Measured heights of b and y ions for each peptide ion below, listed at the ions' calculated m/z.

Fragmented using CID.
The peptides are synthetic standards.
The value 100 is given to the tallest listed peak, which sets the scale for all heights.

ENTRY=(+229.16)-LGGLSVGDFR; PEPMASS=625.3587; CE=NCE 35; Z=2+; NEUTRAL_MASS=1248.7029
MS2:
(322.187, 82) y(2)
(343.254, 4) b(1)
(400.276, 1) b(2)
(457.297, 2) b(3)
(570.381, 4) b(4)
(593.304, 1) y(5)
(657.413, 3) b(5)
(680.336, 1) y(6)
(756.482, 3) b(6)
(813.503, 1) b(7)
(850.442, 1) y(8)
(907.463, 6) y(9)
(928.530, 100) b(8)
(1075.599, 2) b(9)
END

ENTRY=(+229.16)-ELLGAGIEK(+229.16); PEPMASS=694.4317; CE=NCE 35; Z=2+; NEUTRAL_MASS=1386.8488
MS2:
(359.213, 48) b(1)
(376.276, 35) y(1)
(458.787, 10) y(7)++
(472.297, 60) b(2)
(505.318, 29) y(2)
(515.329, 3) y(8)++
(585.381, 67) b(3)
(618.402, 12) y(3)
(642.402, 37) b(4)
(675.424, 49) y(4)
(713.440, 28) b(5)
(746.461, 23) y(5)
(770.461, 22) b(6)
(803.482, 100) y(6)
(883.545, 19) b(7)
(916.567, 49) y(7)
(1012.588, 26) b(8)
(1029.651, 33) y(8)
END

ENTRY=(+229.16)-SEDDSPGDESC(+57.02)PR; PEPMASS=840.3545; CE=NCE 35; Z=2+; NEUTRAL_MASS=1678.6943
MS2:
(272.172, 2) y(2)
(317.202, 3) b(1)
(432.202, 1) y(3)
(446.245, 7) b(2)
(519.234, 18) y(4)
(560.222, 2) y(10)++
(561.272, 36) b(3)
(648.277, 59) y(5)
(676.299, 100) b(4)
(763.331, 20) b(5)
(820.325, 7) y(7)
(860.383, 1) b(6)
(917.405, 20) b(7)
(1004.410, 84) y(9)
(1032.432, 46) b(8)
(1119.437, 26) y(10)
(1161.474, 11) b(9)
(1234.464, 4) y(11)
(1248.507, 2) b(10)
(1363.507, 2) y(12)
(1408.537, 4) b(11)
(1505.590, 2) b(12)
END

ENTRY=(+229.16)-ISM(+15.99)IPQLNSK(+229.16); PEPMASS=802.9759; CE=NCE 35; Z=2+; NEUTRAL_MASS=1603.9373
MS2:
(343.254, 13) b(1)
(376.276, 5) y(1)
(430.286, 6) b(2)
(458.277, 2) y(6)++
(463.308, 7) y(2)
(514.819, 2) y(7)++
(577.351, 31) y(3)
(690.435, 46) y(4)
(818.493, 2) y(5)
(915.546, 100) y(6)
(1028.630, 14) y(7)
(1142.644, 4) b(8)
(1175.666, 3) y(8)
(1229.676, 2) b(9)
(1262.698, 14) y(9)
END

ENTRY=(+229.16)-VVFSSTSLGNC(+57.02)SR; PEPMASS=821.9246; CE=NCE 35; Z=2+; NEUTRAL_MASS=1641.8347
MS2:
(329.239, 65) b(1)
(428.307, 58) b(2)
(447.709, 4) y(8)++
(536.225, 4) y(4)
(575.375, 31) b(3)
(593.246, 27) y(5)
(662.407, 23) b(4)
(706.330, 12) y(6)
(749.440, 15) b(5)
(793.362, 50) y(7)
(850.487, 12) b(6)
(894.410, 15) y(8)
(937.519, 19) b(7)
(981.442, 31) y(9)
(1050.603, 15) b(8)
(1068.474, 54) y(10)
(1107.625, 12) b(9)
(1215.542, 81) y(11)
(1221.668, 8) b(10)
(1314.611, 100) y(12)
(1468.730, 15) b(12)
END

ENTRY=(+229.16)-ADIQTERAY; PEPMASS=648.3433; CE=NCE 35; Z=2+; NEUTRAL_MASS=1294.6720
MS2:
(253.118, 2) y(2)
(301.207, 9) b(1)
(409.219, 28) y(3)
(416.234, 96) b(2)
(522.288, 87) b(7)++
(529.318, 22) b(3)
(538.262, 4) y(4)
(557.806, 15) b(8)++
(639.310, 47) y(5)
(657.377, 22) b(4)
(758.425, 14) b(5)
(767.368, 10) y(6)
(880.452, 100) y(7)
(887.467, 34) b(6)
(995.479, 17) y(8)
END

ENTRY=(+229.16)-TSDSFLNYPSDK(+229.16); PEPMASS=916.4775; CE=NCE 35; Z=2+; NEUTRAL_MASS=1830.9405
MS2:
(331.218, 5) b(1)
(376.276, 65) y(1)
(418.250, 4) b(2)
(491.303, 6) y(2)
(533.277, 72) b(3)
(578.335, 3) y(3)
(620.309, 13) b(4)
(675.387, 100) y(4)
(767.377, 29) b(5)
(838.451, 39) y(5)
(880.461, 28) b(6)
(952.494, 28) y(6)
(994.504, 44) b(7)
(1065.578, 19) y(7)
(1157.568, 64) b(8)
(1212.646, 8) y(8)
(1254.620, 2) b(9)
(1299.678, 61) y(9)
(1341.652, 2) b(10)
(1414.705, 4) y(10)
(1456.679, 42) b(11)
(1501.737, 7) y(11)
END

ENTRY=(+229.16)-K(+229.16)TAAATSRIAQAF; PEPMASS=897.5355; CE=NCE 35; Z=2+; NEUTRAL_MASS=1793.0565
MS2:
(501.821, 8) b(6)++
(545.337, 4) b(7)++
(553.801, 1) y(11)++
(587.428, 32) b(1)
(623.388, 34) b(8)++
(679.930, 9) b(9)++
(688.476, 14) b(2)
(705.404, 4) y(6)
(715.448, 27) b(10)++
(759.513, 15) b(3)
(779.477, 100) b(11)++
(792.436, 12) y(7)
(814.996, 40) b(12)++
(830.550, 20) b(4)
(901.587, 10) b(5)
(964.521, 14) y(9)
(1002.635, 8) b(6)
(1035.558, 17) y(10)
(1089.667, 4) b(7)
(1106.595, 27) y(11)
(1207.643, 51) y(12)
(1245.768, 2) b(8)
(1358.852, 1) b(9)
(1429.889, 3) b(10)
END

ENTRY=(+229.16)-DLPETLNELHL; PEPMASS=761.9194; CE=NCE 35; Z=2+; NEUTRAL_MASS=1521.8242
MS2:
(269.161, 18) y(2)
(345.197, 10) b(1)
(382.245, 5) y(3)
(420.235, 2) y(7)++
(458.281, 12) b(2)
(511.287, 2) y(4)
(555.334, 2) b(3)
(589.824, 1) y(10)++
(625.330, 5) y(5)
(684.377, 17) b(4)
(696.372, 100) b(10)++
(738.414, 7) y(6)
(785.424, 8) b(5)
(839.462, 8) y(7)
(898.508, 15) b(6)
(968.505, 1) y(8)
(1012.551, 11) b(7)
(1065.557, 9) y(9)
(1141.594, 31) b(8)
(1178.642, 4) y(10)
(1254.678, 75) b(9)
END

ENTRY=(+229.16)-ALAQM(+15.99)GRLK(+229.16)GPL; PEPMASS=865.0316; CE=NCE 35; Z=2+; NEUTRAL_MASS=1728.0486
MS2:
(301.207, 27) b(1)
(414.291, 35) b(2)
(485.328, 35) b(3)
(613.387, 38) b(4)
(643.434, 35) y(4)
(658.390, 5) y(10)++
(714.932, 14) y(11)++
(722.447, 100) b(9)++
(750.958, 54) b(10)++
(756.518, 49) y(5)
(760.422, 14) b(5)
(799.484, 24) b(11)++
(817.444, 8) b(6)
(912.619, 5) y(6)
(969.641, 30) y(7)
(973.545, 11) b(7)
(1086.629, 11) b(8)
(1116.676, 8) y(8)
(1244.735, 8) y(9)
(1315.772, 14) y(10)
(1428.856, 8) y(11)
(1500.908, 8) b(10)
END

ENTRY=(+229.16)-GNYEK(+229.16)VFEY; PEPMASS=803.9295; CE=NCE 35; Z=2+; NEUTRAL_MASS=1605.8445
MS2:
(287.192, 1) b(1)
(401.235, 4) b(2)
(525.803, 34) b(5)++
(564.298, 6) b(3)
(575.337, 37) b(6)++
(603.816, 1) y(7)++
(648.871, 64) b(7)++
(693.341, 17) b(4)
(713.393, 100) b(8)++
(914.518, 15) y(5)
(1043.561, 6) y(6)
(1050.598, 2) b(5)
(1149.667, 4) b(6)
(1206.624, 5) y(7)
(1296.735, 2) b(7)
(1320.667, 3) y(8)
END